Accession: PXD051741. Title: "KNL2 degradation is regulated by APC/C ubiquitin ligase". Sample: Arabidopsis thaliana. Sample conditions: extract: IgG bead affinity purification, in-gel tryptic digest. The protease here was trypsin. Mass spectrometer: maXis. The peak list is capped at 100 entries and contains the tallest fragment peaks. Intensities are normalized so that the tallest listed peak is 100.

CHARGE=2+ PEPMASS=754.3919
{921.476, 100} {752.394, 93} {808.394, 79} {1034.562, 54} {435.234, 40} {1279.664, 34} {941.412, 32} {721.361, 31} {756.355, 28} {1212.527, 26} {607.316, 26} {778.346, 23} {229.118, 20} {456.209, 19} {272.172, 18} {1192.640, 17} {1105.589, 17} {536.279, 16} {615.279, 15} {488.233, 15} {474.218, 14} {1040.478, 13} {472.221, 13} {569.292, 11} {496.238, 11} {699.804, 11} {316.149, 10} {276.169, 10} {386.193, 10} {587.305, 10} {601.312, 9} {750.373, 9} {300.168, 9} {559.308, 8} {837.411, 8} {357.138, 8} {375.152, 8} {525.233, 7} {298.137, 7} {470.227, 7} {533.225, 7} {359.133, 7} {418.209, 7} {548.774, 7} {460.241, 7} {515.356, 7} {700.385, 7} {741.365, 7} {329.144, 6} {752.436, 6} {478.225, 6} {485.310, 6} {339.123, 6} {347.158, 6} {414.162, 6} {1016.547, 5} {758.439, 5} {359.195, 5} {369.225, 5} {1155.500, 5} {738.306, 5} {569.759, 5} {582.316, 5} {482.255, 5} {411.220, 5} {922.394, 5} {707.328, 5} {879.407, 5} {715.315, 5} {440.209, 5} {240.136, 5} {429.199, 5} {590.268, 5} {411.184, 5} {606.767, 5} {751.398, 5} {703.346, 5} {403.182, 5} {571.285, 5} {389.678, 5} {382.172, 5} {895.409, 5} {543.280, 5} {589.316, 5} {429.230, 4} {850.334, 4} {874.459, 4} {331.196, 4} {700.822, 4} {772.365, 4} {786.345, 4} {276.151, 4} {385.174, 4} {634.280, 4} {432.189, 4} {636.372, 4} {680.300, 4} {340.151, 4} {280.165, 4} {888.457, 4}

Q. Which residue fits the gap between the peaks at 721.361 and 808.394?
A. Subtraction gives 87.033, which matches the residue mass of serine (S) (87.032).

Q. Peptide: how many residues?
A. 14 residues long.

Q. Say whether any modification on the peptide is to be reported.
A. The answer is no.

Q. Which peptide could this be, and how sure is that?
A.
1. VESSAILSNATPYR (confidence 99%)

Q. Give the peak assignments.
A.
b2: 229.12
b3-H2O: 298.14
b3: 316.15
int SSAI: 359.20
int ESSA: 375.15
b4-H2O: 385.17
b4: 403.18
y3-NH3: 418.21
y3: 435.23
b5-H2O: 456.21
b5: 474.22
y4: 536.28
a6: 559.31
b6-H2O: 569.29
b6: 587.31
y5: 607.32
b7: 700.39
y6-H2O: 703.35
y6: 721.36
y7: 808.39
y8: 921.48
y9-H2O: 1016.55
y9: 1034.56
y10: 1105.59
y11: 1192.64
y12: 1279.66